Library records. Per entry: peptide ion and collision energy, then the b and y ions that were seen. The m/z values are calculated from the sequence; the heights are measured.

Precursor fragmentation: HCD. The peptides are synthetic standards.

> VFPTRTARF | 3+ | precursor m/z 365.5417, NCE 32
[166.086, 5] [y1]
[247.144, 2] [b2]
[322.187, 1] [y2]
[351.700, 23] [b6++]
[376.214, 7] [y6++]
[393.224, 2] [y3]
[424.741, 100] [y7++]
[494.272, 5] [y4]
[498.275, 19] [y8++]

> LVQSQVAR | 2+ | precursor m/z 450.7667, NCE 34
[175.119, 16] [y1]
[213.160, 18] [b2]
[246.156, 17] [y2]
[341.218, 4] [b3]
[344.690, 2] [y6++]
[345.224, 12] [y3]
[473.283, 10] [y4]
[560.315, 61] [y5]
[688.374, 100] [y6]
[787.442, 12] [y7]

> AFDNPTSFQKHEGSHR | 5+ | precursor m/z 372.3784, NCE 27
[156.593, 9] [y2++]
[175.119, 54] [y1]
[219.113, 50] [b2]
[228.619, 5] [y4++]
[241.449, 6] [y6+++]
[293.141, 3] [y5++]
[312.178, 18] [y2]
[334.140, 29] [b3]
[361.670, 89] [y6++]
[375.856, 32] [y9+++]
[404.867, 78] [y10+++]
[425.718, 34] [y7++]
[438.550, 20] [y11+++]
[448.183, 21] [b4]
[456.231, 100] [y4]
[470.901, 51] [y12+++]
[489.747, 44] [y8++]
[545.235, 11] [b5]
[563.281, 46] [y9++]
[585.274, 94] [y5]
[606.797, 60] [y10++]
[657.321, 37] [y11++]
[705.847, 13] [y12++]
[722.333, 87] [y6]
[850.428, 20] [y7]

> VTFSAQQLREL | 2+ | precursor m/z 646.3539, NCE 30
[132.102, 25] [y1]
[201.123, 49] [b2]
[261.145, 5] [y2]
[417.246, 35] [y3]
[435.224, 6] [b4]
[530.330, 35] [y4]
[546.296, 14] [y9++]
[658.388, 40] [y5]
[762.378, 5] [b7]
[786.447, 47] [y6]
[857.484, 52] [y7]
[944.516, 100] [y8]
[1091.584, 73] [y9]
[1192.632, 20] [y10]

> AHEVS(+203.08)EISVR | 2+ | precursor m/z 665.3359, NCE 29
[175.119, 5] [y1]
[209.103, 100] [b2]
[338.146, 50] [b3]
[361.219, 3] [y3]
[437.214, 17] [b4]
[474.303, 10] [y4]
[603.346, 6] [y5]
[629.817, 3] [y9++]
[893.457, 9] [y6]
[992.526, 11] [y7]
[1121.568, 27] [y8]